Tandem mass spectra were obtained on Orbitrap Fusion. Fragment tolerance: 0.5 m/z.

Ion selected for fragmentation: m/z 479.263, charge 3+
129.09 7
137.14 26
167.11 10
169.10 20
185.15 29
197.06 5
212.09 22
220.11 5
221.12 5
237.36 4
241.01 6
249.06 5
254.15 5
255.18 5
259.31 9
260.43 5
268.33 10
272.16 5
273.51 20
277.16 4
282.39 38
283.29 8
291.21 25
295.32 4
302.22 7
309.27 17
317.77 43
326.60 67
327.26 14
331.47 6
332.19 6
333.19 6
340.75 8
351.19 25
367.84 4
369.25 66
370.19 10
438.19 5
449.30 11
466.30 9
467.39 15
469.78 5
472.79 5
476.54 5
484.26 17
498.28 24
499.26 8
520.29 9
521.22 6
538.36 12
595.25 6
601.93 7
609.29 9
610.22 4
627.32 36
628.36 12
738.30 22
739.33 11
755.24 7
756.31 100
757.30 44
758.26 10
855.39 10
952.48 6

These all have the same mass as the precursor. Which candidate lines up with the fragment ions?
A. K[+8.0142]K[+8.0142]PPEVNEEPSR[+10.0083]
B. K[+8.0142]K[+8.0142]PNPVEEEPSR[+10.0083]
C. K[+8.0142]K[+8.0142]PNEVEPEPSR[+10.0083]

B
The matched b and y ions number 10 for A, 15 for B and 12 for C.

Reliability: very strong
Assigned peaks: 167.11 y1-18, 185.15 y1, 254.15 y2-18, 272.16 y2, 291.21 b5^2, 340.75 b6^2, 351.19 y3-18, 369.25 y3, 370.19 y3+i, 466.30 b4-18, 467.39 b4-17, 469.78 b8^2, 484.26 b4, 498.28 y4, 499.26 y4+i, 609.29 y5-18, 610.22 y5-18+i, 627.32 y5, 628.36 y5+i, 756.31 y6, 757.30 y6+i, 855.39 y7, 952.48 y8